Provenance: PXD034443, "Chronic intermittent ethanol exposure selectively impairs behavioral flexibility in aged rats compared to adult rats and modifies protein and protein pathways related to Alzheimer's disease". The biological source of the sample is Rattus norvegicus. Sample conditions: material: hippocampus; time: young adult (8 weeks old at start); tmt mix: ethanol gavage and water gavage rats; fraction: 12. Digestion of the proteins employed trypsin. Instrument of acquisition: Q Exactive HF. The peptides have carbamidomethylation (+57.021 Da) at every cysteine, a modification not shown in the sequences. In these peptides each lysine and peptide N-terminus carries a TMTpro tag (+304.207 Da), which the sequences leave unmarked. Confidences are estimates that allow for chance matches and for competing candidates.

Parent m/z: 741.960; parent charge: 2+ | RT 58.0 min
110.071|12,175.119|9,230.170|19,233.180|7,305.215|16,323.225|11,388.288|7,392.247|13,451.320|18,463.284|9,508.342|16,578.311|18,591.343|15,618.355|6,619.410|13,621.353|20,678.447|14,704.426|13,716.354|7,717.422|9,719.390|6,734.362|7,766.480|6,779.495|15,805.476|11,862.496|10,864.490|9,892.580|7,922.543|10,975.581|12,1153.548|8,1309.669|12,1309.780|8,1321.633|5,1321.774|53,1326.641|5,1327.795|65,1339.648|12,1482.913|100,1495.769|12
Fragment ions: {"305.215": "tag ion", "392.247": "b1", "451.320": "y1", "463.284": "b2", "508.342": "y2", "591.343": "b3", "678.447": "y4", "704.426": "b4", "779.495": "y5", "805.476": "b5", "862.496": "b6", "892.580": "y6", "975.581": "b7", "1482.913": "parent"}
What it could be: {"SAQLTGLGK": "firm"}
PTMs: only the fixed ones | Elemental formula: C53[13C]14H117N13[15N]4O19 | Theoretical neutral mass: 1481.9063 Da | Explained intensity: 43% | Cleavages seen: 8 of 8 | Source protein: Sidekick cell adhesion molecule 2 (Sdk2, A0A0G2K999) | Neutral mass: 1481.905 Da | Stretches of unproven order: none